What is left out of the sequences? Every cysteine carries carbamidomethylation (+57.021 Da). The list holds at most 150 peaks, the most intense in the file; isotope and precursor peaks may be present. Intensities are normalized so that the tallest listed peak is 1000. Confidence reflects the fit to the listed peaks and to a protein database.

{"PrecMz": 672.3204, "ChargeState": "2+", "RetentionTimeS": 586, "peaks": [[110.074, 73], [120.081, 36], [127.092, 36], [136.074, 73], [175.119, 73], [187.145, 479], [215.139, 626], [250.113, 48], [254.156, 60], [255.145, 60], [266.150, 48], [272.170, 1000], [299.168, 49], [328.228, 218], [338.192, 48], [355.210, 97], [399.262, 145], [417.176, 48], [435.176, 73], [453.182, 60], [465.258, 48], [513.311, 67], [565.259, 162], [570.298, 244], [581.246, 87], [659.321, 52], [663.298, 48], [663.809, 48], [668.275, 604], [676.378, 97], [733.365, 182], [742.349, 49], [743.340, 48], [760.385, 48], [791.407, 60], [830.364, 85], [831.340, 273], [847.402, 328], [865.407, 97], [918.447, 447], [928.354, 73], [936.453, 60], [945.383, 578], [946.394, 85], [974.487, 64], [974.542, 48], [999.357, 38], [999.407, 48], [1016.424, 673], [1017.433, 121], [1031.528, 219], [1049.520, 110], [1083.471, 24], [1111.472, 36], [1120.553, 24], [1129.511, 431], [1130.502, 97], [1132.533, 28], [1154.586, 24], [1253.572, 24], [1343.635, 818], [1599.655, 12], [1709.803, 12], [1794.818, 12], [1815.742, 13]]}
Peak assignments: 136.074 = imm. Y | 175.119 = y1+ | 187.145 = a2+ | 215.139 = b2+ | 255.145 = y2-NH3+ | 272.170 = y2+ | 328.228 = b3+ | 355.210 = y3-H3PO4+ | 399.262 = b4+ | 435.176 = y3-H2O+ | 453.182 = y3+ | 513.311 = b5+ | 565.259 = y9++ | 570.298 = y5-H3PO4+ | 581.246 = y4+ | 663.809 = parent-NH3++ | 668.275 = y5+ | 676.378 = b6+ | 733.365 = y6-H3PO4+ | 831.340 = y6+ | 847.402 = y7-H3PO4+ | 918.447 = y8-H3PO4+ | 928.354 = y7-NH3+ | 945.383 = y7+ | 946.394 = y7+ 13C | 974.487 = b9-H3PO4+ | 999.407 = y8-NH3+ | 1016.424 = y8+ | 1017.433 = y8+ 13C | 1031.528 = y9-H3PO4+ | 1111.472 = y9-H2O+ | 1129.511 = y9+ | 1343.635 = parent+
Top candidate: TLLANYSQT[+79.9663]PR (secure, 99%)
PTMs: phosphorylation on T9; Theoretical neutral mass: 1342.6282 Da; Error: -1.5 ppm; Cleavages seen: 9 of 10; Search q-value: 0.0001; Stretches of unproven order: T1-L2

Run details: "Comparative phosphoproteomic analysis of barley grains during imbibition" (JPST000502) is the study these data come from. The study asks how after-ripening, which reduces grain dormancy, changes phosphosignaling in barley embryos during water imbibition. Freshly harvested and after-ripened half-grains were imbibed for 0, 1, 3 and 10 h, and the phosphoproteomes of the dissected embryos were compared. Experimental condition: organism: Hordeum vulgare; strain: Golden Promise; material: embryo; extract: phosphopeptide enrichment (HAMMOC, titania). The enzyme used for digestion was trypsin. Run on TripleTOF 5600.